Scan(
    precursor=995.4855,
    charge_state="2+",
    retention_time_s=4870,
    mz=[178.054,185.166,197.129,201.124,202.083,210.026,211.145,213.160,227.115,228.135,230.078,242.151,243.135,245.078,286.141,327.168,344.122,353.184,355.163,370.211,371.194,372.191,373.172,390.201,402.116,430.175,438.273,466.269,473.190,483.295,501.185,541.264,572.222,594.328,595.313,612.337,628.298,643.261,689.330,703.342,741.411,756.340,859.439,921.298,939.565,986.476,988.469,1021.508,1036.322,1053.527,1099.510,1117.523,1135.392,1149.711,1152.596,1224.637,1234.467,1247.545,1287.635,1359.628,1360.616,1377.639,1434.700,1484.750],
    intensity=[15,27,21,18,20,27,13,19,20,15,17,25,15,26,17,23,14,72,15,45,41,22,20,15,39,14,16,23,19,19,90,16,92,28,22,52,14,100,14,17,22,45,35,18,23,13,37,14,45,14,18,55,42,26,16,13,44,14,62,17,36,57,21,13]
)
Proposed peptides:
1. VINDNFGIEEGLM[+15.9949]TTIHA | strong
Modified residues: oxidation on M13; Elemental formula: C86H136N22O30S; Calculated monoisotopic mass: 1988.9513 Da; Error: +2.6 ppm; Explained intensity: 20%; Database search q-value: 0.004
Peaks accounted for:
1287.635	y12
1117.523	y10
988.469	y9
859.439	y8
185.166	a2
1434.700	y13
227.115	y2
213.160	b2
1099.510	y10-H2O
703.342	b6
689.330	y6
1053.527	y10-CH4SO
1484.750	y14-CH4SO
986.476	p-H2O^2

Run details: Proteins were proteolysed with trypsin. Setup: Q Exactive, HCD.